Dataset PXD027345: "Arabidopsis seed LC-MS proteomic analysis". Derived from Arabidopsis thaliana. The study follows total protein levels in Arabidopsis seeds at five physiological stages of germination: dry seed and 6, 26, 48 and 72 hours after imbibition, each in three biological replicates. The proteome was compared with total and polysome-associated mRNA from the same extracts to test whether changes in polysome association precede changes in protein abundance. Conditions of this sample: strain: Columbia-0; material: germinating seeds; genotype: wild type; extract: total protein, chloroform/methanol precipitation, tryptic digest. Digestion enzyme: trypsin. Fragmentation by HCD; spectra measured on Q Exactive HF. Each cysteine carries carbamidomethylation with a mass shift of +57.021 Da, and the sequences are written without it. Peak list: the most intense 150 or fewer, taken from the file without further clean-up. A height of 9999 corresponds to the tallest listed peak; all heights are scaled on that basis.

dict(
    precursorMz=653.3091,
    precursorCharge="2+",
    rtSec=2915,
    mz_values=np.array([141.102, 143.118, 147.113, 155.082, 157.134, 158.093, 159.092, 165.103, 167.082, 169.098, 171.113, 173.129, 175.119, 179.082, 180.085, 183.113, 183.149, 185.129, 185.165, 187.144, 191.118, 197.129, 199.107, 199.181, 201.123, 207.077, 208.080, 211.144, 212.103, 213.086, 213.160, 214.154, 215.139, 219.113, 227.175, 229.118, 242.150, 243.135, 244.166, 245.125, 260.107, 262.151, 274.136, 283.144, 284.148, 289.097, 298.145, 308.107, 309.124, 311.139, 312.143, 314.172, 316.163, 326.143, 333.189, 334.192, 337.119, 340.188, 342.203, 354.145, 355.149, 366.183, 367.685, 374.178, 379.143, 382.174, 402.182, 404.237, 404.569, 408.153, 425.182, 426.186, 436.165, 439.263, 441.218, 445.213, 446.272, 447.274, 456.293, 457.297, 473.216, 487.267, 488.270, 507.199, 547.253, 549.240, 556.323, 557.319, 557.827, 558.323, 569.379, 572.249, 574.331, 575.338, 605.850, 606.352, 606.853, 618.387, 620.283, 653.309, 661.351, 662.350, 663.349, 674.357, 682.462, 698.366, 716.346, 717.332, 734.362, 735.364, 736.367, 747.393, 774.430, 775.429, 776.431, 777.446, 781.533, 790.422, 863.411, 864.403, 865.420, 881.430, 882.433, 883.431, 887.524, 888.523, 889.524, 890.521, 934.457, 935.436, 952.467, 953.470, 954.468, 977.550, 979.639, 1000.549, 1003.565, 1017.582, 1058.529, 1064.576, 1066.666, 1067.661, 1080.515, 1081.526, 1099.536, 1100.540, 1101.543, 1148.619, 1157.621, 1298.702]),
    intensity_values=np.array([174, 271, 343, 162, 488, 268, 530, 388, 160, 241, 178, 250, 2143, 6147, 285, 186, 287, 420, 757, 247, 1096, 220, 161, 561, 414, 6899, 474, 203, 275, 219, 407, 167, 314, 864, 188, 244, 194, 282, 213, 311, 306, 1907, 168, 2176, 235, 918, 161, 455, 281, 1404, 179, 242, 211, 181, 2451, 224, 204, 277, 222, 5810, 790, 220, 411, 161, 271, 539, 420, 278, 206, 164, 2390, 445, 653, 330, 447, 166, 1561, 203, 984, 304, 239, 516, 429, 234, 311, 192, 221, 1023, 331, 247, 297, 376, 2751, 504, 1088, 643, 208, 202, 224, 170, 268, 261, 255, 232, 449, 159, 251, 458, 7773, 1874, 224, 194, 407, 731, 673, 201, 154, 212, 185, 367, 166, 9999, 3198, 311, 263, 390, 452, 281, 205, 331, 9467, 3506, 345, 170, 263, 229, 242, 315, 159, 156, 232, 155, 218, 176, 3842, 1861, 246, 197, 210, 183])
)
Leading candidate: (carb)-YFAFCQIASR
Match probability: 0.85
Formula: C59H84N16O16S
Theoretical neutral mass: 1304.5972 Da
Precursor mass error: +4.9 ppm
Intensity explained: 74%
Neutral mass: 1304.604 Da
Residues the ladder does not order: none
Peaks accounted for:
175.12	y1
262.15	y2
333.19	y3
446.27	y4
574.33	y5
734.36	y6
367.69	y6 2+
881.43	y7
441.22	y7 2+
952.47	y8
1099.54	y9
207.08	b1
354.15	b2
425.18	b3
572.25	b4
158.09	y1-NH3
245.13	y2-NH3
316.16	y3-NH3
556.32	y5-H2O
716.35	y6-H2O
717.33	y6-NH3
864.40	y7-NH3
934.46	y8-H2O
935.44	y8-NH3
179.08	a1
653.31	parent 2+
157.13	internal IA-CO
185.13	internal IA
191.12	internal FA-CO
214.15	internal QI-CO
219.11	internal FA
242.15	internal QI
289.10	internal CQ
308.11	internal FC
366.18	internal FAF
379.14	internal AFC
402.18	internal CQI
436.17	internal FCQ
473.22	internal CQIA
507.20	internal AFCQ
180.09	a1 isotope
208.08	b1 isotope
334.19	y3 isotope
355.15	b2 isotope
426.19	b3 isotope
447.27	y4 isotope
575.34	y5 isotope
735.36	y6 isotope
736.37	y6 2nd isotope
882.43	y7 isotope
883.43	y7 2nd isotope
953.47	y8 isotope
954.47	y8 2nd isotope
1100.54	y9 isotope
1101.54	y9 2nd isotope